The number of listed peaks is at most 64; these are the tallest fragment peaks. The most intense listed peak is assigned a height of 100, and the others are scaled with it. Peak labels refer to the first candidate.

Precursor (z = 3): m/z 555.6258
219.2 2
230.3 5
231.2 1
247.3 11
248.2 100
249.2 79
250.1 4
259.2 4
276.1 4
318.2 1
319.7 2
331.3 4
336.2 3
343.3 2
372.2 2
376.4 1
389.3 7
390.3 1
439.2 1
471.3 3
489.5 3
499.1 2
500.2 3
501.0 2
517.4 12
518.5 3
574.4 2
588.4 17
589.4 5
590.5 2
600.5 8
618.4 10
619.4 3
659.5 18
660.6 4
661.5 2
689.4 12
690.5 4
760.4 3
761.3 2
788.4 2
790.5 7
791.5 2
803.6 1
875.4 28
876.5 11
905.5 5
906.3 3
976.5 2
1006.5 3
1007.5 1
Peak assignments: 276.1 = y2 +TR | 389.3 = y3 +I | 588.4 = y5 +AQ | 659.5 = y6 +A | 790.5 = y7 +M | 905.5 = y8 +D | 976.5 = y9 +A | 331.3 = b1 +[+229.1629]-T | 618.4 = b3 +WT | 689.4 = b4 +A | 760.4 = b5 +A | 875.4 = b6 +D | 1006.5 = b7 +M | 600.5 = b3-H2O | 517.4 = y4 or b2 | 390.3 = y3 M+1 | 589.4 = y5 M+1 | 619.4 = b3 M+1 | 660.6 = y6 M+1 | 690.5 = b4 M+1 | 761.3 = b5 M+1 | 791.5 = y7 M+1 | 876.5 = b6 M+1 | 906.3 = y8 M+1 | 1007.5 = b7 M+1
Peptide matches:
  [+229.1629]-TWTAADMAAQITR, confident
Mods: a TMT 6/10/11-plex tag on the N-terminus | Formula: C69[13C]4H118N19[15N]O22S | Monoisotopic mass: 1663.8555 Da | Mass error: +0.1 ppm | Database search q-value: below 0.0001 | Observed mass: 1663.856 Da | Stretches of unproven order: W2-T3, A9-Q10, T12-R13

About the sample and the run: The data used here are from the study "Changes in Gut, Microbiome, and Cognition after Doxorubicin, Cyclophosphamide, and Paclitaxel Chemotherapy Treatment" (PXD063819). Organism(s): Mus musculus. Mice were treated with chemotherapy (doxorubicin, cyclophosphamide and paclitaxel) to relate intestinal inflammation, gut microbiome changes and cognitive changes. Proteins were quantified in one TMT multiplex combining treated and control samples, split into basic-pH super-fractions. Peptides were produced with trypsin as the protease. Instrument: Orbitrap Eclipse. The fragment scans are low resolution (about ±0.5 m/z).